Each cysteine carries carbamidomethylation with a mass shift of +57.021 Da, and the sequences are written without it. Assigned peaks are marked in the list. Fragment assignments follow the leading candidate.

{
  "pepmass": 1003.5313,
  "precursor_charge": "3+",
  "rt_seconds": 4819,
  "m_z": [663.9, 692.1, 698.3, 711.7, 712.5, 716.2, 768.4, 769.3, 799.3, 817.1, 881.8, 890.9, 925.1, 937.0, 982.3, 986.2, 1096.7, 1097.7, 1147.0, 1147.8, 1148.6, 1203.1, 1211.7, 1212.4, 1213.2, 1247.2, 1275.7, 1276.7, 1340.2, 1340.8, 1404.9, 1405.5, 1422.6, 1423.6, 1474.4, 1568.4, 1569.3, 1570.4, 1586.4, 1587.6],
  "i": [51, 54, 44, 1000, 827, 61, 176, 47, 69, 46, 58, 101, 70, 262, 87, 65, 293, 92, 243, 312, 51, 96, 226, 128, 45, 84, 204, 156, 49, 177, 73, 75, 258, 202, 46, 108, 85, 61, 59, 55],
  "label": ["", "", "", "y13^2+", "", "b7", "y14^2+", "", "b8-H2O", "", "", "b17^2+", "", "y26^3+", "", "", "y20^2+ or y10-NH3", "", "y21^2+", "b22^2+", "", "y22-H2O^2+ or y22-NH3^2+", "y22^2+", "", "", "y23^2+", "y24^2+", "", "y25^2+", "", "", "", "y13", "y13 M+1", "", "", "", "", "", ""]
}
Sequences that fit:
* TVEEGAETPVYLALLPPDATEPHGQLVR[Label:13C(6)] (90%)
Modifications: a heavy SILAC label on R28
Molecular formula: C128[13C]6H212N34O44
Theoretical neutral mass: 3007.5598 Da
Error: +4.1 ppm
Protein match: Carbonyl reductase [NADPH] 3 (Cbr3, Q8K354)
Taxon: Mus musculus
Precursor neutral mass: 3007.572 Da

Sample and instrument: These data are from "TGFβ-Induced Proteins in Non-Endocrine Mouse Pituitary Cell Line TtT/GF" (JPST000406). Source organism: Mus musculus. Conditions of this sample: strain: TtT/GF; material: cultured cells; silac mix: vehicle (light) and SB431542 TGFβ receptor I inhibitor (heavy); fraction: fraction 2. Digestion was done with trypsin. The mass spectrometer used for acquisition was LTQ Orbitrap. Expect fragment mass errors of up to 0.5 m/z.